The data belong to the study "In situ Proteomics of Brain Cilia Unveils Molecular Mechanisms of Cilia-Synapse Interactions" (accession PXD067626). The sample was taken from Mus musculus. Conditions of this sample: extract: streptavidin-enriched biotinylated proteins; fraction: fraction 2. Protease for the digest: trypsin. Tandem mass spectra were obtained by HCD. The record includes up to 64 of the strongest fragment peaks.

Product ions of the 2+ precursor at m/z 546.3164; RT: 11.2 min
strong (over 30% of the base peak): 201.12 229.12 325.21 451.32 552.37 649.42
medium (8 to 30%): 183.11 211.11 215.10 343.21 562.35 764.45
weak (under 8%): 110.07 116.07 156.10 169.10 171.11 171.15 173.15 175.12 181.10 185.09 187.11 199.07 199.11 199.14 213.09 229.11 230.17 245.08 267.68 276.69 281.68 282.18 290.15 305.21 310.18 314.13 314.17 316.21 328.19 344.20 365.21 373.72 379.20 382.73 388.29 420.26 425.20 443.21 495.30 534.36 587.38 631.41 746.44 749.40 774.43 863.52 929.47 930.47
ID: EVVDPTK(tmtpro) - very high
Molecular formula: C42[13C]7H83N9[15N]2O16
Calculated monoisotopic mass: 1090.6195 Da
Mass error: -1.1 ppm
Matched intensity: 73%
Backbone bonds with an ion: 5 of 6
Organism: Bos taurus
Stretches of unproven order: E1-V2
Explained peaks: 649.42 y3; 201.12 a2; 229.12 b2; 451.32 y1; 552.37 y2; 764.45 y4; 211.11 b2-H2O; 215.10 int. VD; 310.18 b3-H2O; 171.11 int. PT-CO; 185.09 int. DP-CO; 534.36 y2-H2O; 631.41 y3-H2O; 305.21 intact tag; 863.52 y5; 187.11 int. VD-CO; 199.11 int. PT; 382.73 y4(2+); 373.72 y4-H2O(2+); 213.09 int. DP; 171.15 int. VV-CO; 746.44 y4-H2O; 425.20 b4-H2O; 328.19 b3; 314.13 int. DPT; 314.17 int. VVD; 443.21 b4; 199.14 int. VV; 181.10 int. PT-H2O